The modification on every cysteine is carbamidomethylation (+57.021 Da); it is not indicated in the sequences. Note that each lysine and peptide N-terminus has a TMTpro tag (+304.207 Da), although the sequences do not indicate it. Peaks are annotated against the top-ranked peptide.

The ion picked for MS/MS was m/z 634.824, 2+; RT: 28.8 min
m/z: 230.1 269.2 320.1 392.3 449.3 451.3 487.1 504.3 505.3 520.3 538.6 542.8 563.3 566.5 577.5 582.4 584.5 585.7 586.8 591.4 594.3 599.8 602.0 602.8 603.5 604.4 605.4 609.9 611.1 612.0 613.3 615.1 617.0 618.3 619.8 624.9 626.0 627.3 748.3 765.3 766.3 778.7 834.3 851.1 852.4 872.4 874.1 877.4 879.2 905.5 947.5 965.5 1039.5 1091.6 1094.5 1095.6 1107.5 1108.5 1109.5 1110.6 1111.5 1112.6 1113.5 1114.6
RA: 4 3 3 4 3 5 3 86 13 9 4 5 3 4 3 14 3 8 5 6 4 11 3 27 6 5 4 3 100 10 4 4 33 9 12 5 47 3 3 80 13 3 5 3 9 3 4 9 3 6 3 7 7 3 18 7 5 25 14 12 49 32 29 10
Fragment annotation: 392.3 -> b_1, 449.3 -> b_2, 487.1 -> y_4-NH3, 504.3 -> y_4, 505.3 -> y_4 isotope, 563.3 -> b_3, 626.0 -> precursor-H2O++, 748.3 -> b_5-NH3, 765.3 -> b_5, 766.3 -> b_5 isotope, 834.3 -> b_6-H2O, 852.4 -> b_6, 877.4 -> y_8, 947.5 -> b_7-H2O, 965.5 -> b_7, 1094.5 -> b_8, 1095.6 -> b_8 isotope
Leading candidate: SGNSDSIER - high
Molecular formula: C44[13C]7H86N14[15N]2O21
Calculated mass: 1267.6329 Da
Intensity explained: 37%
Backbone bonds with an ion: 7 of 8
Stretches of unproven order: S4-D5

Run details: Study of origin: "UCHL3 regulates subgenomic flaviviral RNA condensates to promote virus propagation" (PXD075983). The analysed material came from Homo sapiens. The sample: strain: HEK293; material: streptavidin pulldown of cell lysate; extract: biotinylated proteins (BASU proximity labelling, streptavidin enrichment); mixed conditions: ZIKV sfRNA-BoxB or control RNA motif, Zika virus or mock infection. Digestion protease: trypsin. Instrument: Q Exactive HF; fragmentation: CID. Fragments were measured at unit resolution, so match them within 0.5 m/z.